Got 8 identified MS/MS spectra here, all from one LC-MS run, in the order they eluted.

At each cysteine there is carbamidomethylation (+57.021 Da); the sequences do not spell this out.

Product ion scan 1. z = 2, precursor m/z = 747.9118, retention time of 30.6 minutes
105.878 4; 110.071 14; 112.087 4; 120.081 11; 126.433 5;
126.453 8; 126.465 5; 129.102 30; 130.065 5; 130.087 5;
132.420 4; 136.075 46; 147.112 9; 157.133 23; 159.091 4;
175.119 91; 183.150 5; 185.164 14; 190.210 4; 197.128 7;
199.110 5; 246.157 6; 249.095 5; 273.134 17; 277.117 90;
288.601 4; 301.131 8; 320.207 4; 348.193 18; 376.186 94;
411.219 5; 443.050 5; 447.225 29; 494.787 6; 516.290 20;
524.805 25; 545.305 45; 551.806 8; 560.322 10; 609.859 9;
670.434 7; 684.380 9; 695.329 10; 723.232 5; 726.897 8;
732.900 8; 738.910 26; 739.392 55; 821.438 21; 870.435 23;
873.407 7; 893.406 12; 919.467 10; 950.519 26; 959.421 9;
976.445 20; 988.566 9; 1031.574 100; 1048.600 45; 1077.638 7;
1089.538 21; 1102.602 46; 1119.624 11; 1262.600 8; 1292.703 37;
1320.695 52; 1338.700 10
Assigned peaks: y1 +R at 175.119, y5 at 545.305, y9 at 1048.600, y9 2+ at 524.805, y10 +A at 1119.624, y10 2+ at 560.322, y11 2+ +V at 609.859, b2 +[+42.0106]-AY at 277.117, b3 +V at 376.186, b4 +A at 447.225, b8 at 950.519, b12 at 1320.695, y6-NH3 at 684.380, y7-NH3 at 821.438, y7-NH3 2+ at 411.219, y9-NH3 at 1031.574, y9-NH3 2+ at 516.290, y10-NH3 at 1102.602, y10-NH3 2+ at 551.806, a3 at 348.193, a12 at 1292.703, precursor-H2O 2+ at 738.910, precursor-NH3 2+ at 739.392, Imm-H at 110.071, Imm-R-NH3 at 112.087, Imm-Y at 136.075
Candidates, best first:
#1 [+42.0106]-AYVAPIHRPSSVR [90%]
Molecular formula: C67H107N21O18; Matched intensity: 71%

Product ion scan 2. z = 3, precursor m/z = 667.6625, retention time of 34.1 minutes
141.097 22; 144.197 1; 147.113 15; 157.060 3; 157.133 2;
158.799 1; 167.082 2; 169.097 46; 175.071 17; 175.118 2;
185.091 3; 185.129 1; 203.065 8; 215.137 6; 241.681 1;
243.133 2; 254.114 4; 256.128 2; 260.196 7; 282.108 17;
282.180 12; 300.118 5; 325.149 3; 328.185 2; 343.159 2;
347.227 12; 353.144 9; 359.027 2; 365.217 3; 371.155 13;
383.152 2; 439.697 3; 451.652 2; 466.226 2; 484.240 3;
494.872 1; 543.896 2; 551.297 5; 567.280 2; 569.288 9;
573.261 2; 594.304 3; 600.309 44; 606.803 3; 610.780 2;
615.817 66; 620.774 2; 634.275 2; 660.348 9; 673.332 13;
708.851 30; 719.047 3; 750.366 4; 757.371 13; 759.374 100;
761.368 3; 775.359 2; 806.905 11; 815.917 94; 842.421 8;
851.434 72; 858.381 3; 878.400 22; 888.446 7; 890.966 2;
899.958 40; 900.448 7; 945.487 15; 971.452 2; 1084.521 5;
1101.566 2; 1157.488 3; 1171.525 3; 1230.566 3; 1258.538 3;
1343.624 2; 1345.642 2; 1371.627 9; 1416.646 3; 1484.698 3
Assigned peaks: y1 +K at 147.113, y2 +L at 260.196, y3 +S at 347.227, y6 +PSE at 660.348, y9 +PST at 945.487, y10 2+ +R at 551.297, y11 2+ +E at 615.817, y12 2+ +D at 673.332, y13 2+ +A at 708.851, y14 2+ +T at 759.374, y15 2+ +L at 815.917, y16 2+ +A at 851.434, y17 2+ +P at 899.958, y17 3+ at 600.309, b2 +DS at 203.065, b3 +P at 300.118, b4 +A at 371.155, b5 +L at 484.240, y14-H2O 2+ at 750.366, y15-H2O 2+ at 806.905, y16-H2O 2+ at 842.421, b3-H2O at 282.108, b4-H2O at 353.144, b5-H2O at 466.226, b6-H2O at 567.280, a2 at 175.071, a4 at 343.159, int. AL-CO at 157.133, int. SP-H2O at 167.082, int. PA at 169.097, int. SP at 185.091, int. AL at 185.129, int. LT at 215.137, int. SPA at 256.128, int. PAL at 282.180, int. PALTAD at 569.288
Candidates, best first:
#1 DSPALTADERPSTPSESLK [99%]
Molecular formula: C83H137N23O34; Matched intensity: 80%

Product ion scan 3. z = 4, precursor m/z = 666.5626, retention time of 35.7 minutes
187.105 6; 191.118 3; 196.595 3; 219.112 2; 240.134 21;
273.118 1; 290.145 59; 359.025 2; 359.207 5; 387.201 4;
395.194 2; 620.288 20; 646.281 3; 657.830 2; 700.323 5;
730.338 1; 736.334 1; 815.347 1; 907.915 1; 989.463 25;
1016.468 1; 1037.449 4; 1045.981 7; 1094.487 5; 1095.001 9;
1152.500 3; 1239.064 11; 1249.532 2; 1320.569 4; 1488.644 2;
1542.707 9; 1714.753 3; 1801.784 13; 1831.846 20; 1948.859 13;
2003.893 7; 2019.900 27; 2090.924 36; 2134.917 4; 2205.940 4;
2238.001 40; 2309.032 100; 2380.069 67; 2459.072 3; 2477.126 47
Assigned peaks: y2 +DR at 290.145, y6 2+ at 395.194, y8 +AE at 989.463, y15 at 1831.846, y17 +GD at 2003.893, y18 +S at 2090.924, y19 +F at 2238.001, y20 +A at 2309.032, y21 +A at 2380.069, y22 +P at 2477.126, y22 2+ at 1239.064, b2 +SV at 187.105, y2-NH3 at 273.118, y15-NH3 2+ at 907.915, y18-NH3 2+ at 1037.449, b15-NH3 at 1542.707, int. AF-CO at 191.118, int. AF at 219.112, int. PAA at 240.134, int. PAAF at 387.201
Candidates, best first:
#1 SVPAAFSGDSEQNRLDAEREVDDR [90%]
Molecular formula: C108H171N35O44; Matched intensity: 76%

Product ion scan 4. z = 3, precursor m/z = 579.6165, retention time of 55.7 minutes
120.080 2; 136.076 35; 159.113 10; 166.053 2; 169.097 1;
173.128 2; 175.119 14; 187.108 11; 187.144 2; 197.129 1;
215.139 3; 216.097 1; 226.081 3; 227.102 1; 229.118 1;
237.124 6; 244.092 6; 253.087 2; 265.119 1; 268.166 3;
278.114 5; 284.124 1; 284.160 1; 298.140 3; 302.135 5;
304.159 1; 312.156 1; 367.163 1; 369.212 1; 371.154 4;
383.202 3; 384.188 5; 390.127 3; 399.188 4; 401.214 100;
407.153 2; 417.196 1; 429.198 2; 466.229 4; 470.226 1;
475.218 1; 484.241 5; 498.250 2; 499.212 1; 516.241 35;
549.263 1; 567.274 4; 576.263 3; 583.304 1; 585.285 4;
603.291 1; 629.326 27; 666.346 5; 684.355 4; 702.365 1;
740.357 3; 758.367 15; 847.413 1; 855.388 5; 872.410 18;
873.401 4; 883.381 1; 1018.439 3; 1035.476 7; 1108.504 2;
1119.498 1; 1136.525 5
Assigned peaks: y1 +R at 175.119, y2 +E at 304.159, y3 +P at 401.214, y4 +D at 516.241, y5 +I at 629.326, y6 +E at 758.367, y7 +N at 872.410, y8 +Y at 1035.476, y9 +T at 1136.525, b2 +VS at 187.108, b7 at 702.365, y3-H2O at 383.202, y3-NH3 at 384.188, y4-NH3 at 499.212, y6-H2O at 740.357, y7-NH3 at 855.388, y8-NH3 at 1018.439, y9-NH3 at 1119.498, b2-H2O at 169.097, b3-H2O at 268.166, b5-H2O at 470.226, b6-H2O at 583.304, b7-H2O at 684.355, b8-H2O at 847.413, a2 at 159.113, int. LT-CO at 187.144, int. LT-H2O at 197.129, int. LT at 215.139, int. NE-CO at 216.097, int. NE-H2O at 226.081, int. PE at 227.102, int. ID at 229.118, int. TY-CO at 237.124, int. NE at 244.092, int. TY at 265.119, int. YN at 278.114, int. SVD-H2O at 284.124, int. SVD at 302.135, int. YNE at 407.153, int. DSLT at 417.196, Imm-Y at 136.076
Candidates, best first:
#1 VSVDSLTYNEIDPER [99%]
Molecular formula: C74H117N19O29; Matched intensity: 85%

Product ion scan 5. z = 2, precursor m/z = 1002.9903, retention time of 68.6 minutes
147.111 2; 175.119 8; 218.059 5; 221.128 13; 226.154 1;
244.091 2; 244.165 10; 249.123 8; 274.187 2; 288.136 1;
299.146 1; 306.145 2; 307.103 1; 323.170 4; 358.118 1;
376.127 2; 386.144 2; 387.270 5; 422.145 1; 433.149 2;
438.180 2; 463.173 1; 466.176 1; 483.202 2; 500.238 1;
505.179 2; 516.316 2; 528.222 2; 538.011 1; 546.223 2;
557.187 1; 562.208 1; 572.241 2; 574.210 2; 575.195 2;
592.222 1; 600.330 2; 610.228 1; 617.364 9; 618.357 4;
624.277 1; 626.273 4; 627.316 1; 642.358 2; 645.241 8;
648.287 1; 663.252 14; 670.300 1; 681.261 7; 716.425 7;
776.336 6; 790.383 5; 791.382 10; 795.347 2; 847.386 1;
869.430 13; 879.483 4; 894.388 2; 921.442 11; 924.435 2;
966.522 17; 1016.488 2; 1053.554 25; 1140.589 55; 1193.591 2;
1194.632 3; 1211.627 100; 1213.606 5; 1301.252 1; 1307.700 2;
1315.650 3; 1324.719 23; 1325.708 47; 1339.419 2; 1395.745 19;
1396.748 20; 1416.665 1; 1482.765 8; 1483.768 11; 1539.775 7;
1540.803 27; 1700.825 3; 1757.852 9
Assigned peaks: y1 +R at 175.119, y2 +V at 274.187, y3 +L at 387.270, y4 +E at 516.316, y5 +T at 617.364, y6 +V at 716.425, y7 +Y at 879.483, y8 +S at 966.522, y9 +S at 1053.554, y10 +S at 1140.589, y11 +A at 1211.627, y12 +I at 1324.719, y13 +A at 1395.745, y14 +S at 1482.765, b2 +TF at 249.123, b3 +G at 306.145, b4 +C at 466.176, b6 +GS at 610.228, b7 +A at 681.261, y5-NH3 at 600.330, y12-NH3 at 1307.700, b3-H2O at 288.136, b5-H2O at 505.179, b6-H2O at 592.222, b7-H2O at 663.252, b8-H2O at 776.336, b9-H2O at 847.386, a2 at 221.128, a4 at 438.180, int. GC at 218.059, int. CGSA at 376.127, y13 isotope at 1396.748, y14 isotope at 1483.768
Candidates, best first:
#1 TFGCGSAIASSSYVTELVR [99%]
Molecular formula: C86H137N23O30S; Matched intensity: 63%

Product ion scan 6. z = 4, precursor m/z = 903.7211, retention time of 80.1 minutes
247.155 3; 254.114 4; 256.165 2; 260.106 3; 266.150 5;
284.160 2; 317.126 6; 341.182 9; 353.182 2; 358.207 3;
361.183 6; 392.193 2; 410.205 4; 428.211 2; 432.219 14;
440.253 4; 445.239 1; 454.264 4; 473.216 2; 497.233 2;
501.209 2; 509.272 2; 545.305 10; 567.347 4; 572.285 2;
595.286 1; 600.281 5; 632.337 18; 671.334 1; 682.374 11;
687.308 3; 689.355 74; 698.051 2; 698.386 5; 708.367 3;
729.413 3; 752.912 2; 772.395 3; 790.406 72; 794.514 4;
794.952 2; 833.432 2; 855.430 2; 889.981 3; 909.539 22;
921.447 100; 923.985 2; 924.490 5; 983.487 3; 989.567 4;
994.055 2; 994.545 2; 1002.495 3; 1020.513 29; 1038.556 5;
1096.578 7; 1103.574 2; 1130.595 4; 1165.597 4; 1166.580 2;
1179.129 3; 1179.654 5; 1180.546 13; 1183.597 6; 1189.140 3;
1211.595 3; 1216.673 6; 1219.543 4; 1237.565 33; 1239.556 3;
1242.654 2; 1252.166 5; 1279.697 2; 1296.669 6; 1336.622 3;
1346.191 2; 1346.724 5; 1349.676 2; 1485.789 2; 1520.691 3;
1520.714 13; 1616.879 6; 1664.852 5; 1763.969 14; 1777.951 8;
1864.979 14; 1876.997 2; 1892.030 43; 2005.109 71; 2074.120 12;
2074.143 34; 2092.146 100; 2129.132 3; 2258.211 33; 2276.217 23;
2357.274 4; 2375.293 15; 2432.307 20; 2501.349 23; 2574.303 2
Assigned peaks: y3 +DAR at 361.183, y4 +A at 432.219, y5 +I at 545.305, y6 +S at 632.337, y7 +G at 689.355, y8 +T at 790.406, y9 +M at 921.447, y10 +V at 1020.513, y11 +C at 1180.546, y12 +G at 1237.565, y13 +V at 1336.622, y15 +PS at 1520.714, b4 at 440.253, b7 +KLI at 794.514, b8 +D at 909.539, b15 at 1616.879, b16 +F at 1763.969, b17 +Q at 1892.030, b18 +I at 2005.109, b19 +S at 2092.146, b19 3+ at 698.051, b21 +PS at 2276.217, b22 +V at 2375.293, b23 +G at 2432.307, b23 2+ at 1216.673, b24 2+ +C at 1296.669, y8-H2O at 772.395, y10-H2O at 1002.495, y12-H2O at 1219.543, b9-NH3 at 989.567, b14-H2O at 1485.789, b18-H2O 2+ at 994.055, b18-NH3 2+ at 994.545, b19-H2O at 2074.143, b21-H2O at 2258.211, b22-H2O at 2357.274, b24-H2O at 2574.303, int. CV at 260.106, int. PSV-H2O at 266.150, int. PSV at 284.160, int. VGC at 317.126, int. PDK at 341.182, int. PDKL at 454.264, int. PSVGC at 501.209, int. PDKLI at 567.347, int. PSSVSH at 595.286, int. PSVGCV at 600.281, int. PDKLID at 682.374
Candidates, best first:
#1 KVPDKLIDPSSVSHIFQISPSVGCVMTGSIADAR [99%]
Molecular formula: C157H259N43O50S2; Matched intensity: 81%

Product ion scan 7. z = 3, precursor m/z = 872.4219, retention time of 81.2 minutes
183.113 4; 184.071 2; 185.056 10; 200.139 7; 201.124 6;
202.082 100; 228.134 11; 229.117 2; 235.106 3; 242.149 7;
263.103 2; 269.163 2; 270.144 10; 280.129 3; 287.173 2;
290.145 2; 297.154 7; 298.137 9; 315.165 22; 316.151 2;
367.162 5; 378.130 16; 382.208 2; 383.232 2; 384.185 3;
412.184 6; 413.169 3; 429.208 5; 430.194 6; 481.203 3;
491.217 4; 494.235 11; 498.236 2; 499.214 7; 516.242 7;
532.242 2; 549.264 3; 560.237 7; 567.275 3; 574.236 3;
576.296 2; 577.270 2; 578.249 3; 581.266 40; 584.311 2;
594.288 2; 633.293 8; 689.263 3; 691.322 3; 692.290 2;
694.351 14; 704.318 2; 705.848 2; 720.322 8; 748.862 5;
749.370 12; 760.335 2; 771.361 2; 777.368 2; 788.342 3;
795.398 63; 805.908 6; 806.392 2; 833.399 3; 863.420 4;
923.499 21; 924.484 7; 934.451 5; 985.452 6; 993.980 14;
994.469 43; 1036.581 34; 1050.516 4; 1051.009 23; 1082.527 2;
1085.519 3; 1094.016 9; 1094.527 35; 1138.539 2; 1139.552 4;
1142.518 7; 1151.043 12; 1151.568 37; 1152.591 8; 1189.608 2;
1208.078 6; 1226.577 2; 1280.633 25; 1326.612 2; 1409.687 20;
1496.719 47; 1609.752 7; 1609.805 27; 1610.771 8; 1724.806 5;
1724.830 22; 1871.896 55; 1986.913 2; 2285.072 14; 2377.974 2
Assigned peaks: y2 +DR at 290.145, y4 +GF at 494.235, y5 +S at 581.266, y6 +I at 694.351, y7 +T at 795.398, y8 +K at 923.499, y9 +L at 1036.581, y11 +ED at 1280.633, y12 +E at 1409.687, y13 +S at 1496.719, y13 2+ at 748.862, y14 +L at 1609.805, y15 +D at 1724.830, y16 +F at 1871.896, y17 +D at 1986.913, y18 2+ +L at 1050.516, y19 2+ +S at 1094.016, y20 2+ +N at 1151.043, b2 +SN at 202.082, b3 +L at 315.165, b4 +N at 429.208, b5 +S at 516.242, y17-NH3 2+ at 985.452, y19-NH3 2+ at 1085.519, b2-H2O at 184.071, b2-NH3 at 185.056, b3-H2O at 297.154, b3-NH3 at 298.137, b4-NH3 at 412.184, b5-H2O at 498.236, b5-NH3 at 499.214, a3 at 287.173, int. SL-H2O at 183.113, int. NL-CO at 200.139, int. SL at 201.124, int. NL at 228.134, int. LD at 229.117, int. DF-CO at 235.106, int. DF at 263.103, int. SLD at 316.151, int. DFD at 378.130, int. NSLD at 430.194
Candidates, best first:
#1 SNLNSLDFDLSEEDLKTISGFDR [99%]
Molecular formula: C112H175N29O43; Matched intensity: 64%

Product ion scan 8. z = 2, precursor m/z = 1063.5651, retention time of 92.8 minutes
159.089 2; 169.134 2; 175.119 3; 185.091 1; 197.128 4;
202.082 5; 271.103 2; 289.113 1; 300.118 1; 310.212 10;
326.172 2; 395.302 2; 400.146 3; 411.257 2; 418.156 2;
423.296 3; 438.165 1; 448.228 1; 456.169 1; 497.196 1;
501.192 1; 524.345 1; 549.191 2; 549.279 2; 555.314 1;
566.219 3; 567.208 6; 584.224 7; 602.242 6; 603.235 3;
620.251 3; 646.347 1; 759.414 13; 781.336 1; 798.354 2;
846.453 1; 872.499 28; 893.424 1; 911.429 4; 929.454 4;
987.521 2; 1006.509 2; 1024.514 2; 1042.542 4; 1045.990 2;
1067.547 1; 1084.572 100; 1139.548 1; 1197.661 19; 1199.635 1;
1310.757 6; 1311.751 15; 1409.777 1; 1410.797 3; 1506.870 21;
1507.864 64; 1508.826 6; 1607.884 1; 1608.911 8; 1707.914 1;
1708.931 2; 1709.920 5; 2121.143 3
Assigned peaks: y1 +R at 175.119, y3 +SW at 448.228, y4 +T at 549.279, y6 +PI at 759.414, y7 +L at 872.499, y8 +D at 987.521, y9 +P at 1084.572, y10 +I at 1197.661, y11 +L at 1310.757, y13 +PV at 1506.870, b2 +SN at 202.082, b3 +S at 289.113, b4 +E at 418.156, b6 +TT at 620.251, b9 +PVL at 929.454, b10 +I at 1042.542, y9-NH3 at 1067.547, b3-H2O at 271.103, b4-H2O at 400.146, b5-H2O at 501.192, b6-H2O at 602.242, b8-H2O at 798.354, int. PV-CO at 169.134, int. PV at 197.128, int. PVL at 310.212, int. IPD at 326.172, int. TPVL at 411.257, int. PVLI at 423.296
Candidates, best first:
#1 SNSETTPVLIPDLPITSWR [99%]
Molecular formula: C95H152N24O31; Matched intensity: 61%

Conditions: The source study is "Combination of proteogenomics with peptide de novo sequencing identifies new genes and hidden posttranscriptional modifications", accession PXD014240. In terms of species, the sample is from Sordaria macrospora. Sample conditions: strain: R19027 (wild type); genotype: wild type; genome: PRJNA391581; material: mycelium; time: 7 days; medium: BMM liquid medium; method: trypsin digestion, pH 8. Enzyme: trypsin.